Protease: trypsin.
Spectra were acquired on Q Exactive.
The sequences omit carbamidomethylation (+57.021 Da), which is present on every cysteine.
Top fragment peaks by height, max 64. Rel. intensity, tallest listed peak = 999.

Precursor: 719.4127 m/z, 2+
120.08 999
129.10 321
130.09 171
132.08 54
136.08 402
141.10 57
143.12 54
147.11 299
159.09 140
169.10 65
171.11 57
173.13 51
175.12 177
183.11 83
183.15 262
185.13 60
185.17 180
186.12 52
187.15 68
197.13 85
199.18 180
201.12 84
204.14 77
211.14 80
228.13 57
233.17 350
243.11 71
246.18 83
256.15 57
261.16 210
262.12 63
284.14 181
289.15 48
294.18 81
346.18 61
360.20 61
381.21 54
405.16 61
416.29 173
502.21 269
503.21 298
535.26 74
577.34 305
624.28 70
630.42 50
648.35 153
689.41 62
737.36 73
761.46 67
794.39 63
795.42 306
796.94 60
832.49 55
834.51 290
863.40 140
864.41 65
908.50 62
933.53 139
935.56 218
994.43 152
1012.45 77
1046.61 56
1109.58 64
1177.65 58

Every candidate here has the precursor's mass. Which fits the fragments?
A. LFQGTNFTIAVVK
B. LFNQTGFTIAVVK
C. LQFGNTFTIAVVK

B
b and y ions with a match: 6 for A, 8 for B and 4 for C.

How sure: near certain
Peak annotations: {"imm. F": 120.08, "y(1)-H2O": 129.10, "y(1)-NH3": 130.09, "y(1)": 147.11, "a(2)": 233.17, "y(2)": 246.18, "b(2)": 261.16, "y(4)": 416.29, "y(6)": 630.42, "y(8)": 834.51, "y(9)": 935.56, "y(11)": 1177.65}